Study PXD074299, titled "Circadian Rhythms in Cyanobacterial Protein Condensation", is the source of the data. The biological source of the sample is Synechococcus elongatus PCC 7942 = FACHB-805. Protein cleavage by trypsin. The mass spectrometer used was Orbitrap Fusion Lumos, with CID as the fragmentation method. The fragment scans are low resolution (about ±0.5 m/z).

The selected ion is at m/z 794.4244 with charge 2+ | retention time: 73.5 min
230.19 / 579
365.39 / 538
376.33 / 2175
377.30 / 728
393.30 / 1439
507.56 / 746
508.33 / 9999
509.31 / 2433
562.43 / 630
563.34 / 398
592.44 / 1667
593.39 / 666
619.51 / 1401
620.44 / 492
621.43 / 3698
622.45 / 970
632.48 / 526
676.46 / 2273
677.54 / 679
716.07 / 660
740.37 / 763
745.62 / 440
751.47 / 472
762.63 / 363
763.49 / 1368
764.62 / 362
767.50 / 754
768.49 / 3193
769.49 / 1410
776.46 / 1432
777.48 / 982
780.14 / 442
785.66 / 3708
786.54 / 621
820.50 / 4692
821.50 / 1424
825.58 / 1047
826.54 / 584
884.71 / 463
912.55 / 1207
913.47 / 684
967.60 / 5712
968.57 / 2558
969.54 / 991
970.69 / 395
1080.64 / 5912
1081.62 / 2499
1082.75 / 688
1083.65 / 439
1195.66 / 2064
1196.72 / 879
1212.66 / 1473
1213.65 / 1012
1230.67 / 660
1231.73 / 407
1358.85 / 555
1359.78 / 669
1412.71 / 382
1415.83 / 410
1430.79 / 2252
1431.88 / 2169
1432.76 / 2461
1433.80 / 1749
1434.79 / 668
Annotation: {"y1 +K[TMT6plex]": 376.33, "y3 +GE": 562.43, "y4 +G": 619.51, "y5 +G": 676.46, "y6 +S": 763.49, "y7 +G": 820.50, "y8 +F": 967.60, "y9 +I": 1080.64, "y10 +D": 1195.66, "b1 +[TMT6plex]-Y": 393.30, "b2 +D": 508.33, "b3 +I": 621.43, "b4 +F": 768.49, "b5 +G": 825.58, "b6 +S": 912.55, "b9 +GGG": 1083.65, "b10 +E": 1212.66, "y6-H2O": 745.62, "b4-NH3": 751.47, "a1": 365.39, "p-H2O^2+": 785.66, "y1 iso1": 377.30, "b2 iso1": 509.31, "y4 iso1": 620.44, "b3 iso1": 622.45, "y5 iso1": 677.54, "y6 iso1": 764.62, "b4 iso1": 769.49, "y7 iso1": 821.50, "b5 iso1": 826.54, "b6 iso1": 913.47, "y8 iso1": 968.57, "y9 iso1": 1081.62, "y10 iso1": 1196.72, "b10 iso1": 1213.65}
Best match: [TMT6plex]-YDIFGSGGGEK[TMT6plex], 99%
PTMs: a TMT 6/10/11-plex tag on the N-terminus and a TMT 6/10/11-plex tag on K11
Chemical formula: C66[13C]8H112N14[15N]2O22
Theoretical neutral mass: 1586.8346 Da
Explained intensity: 73%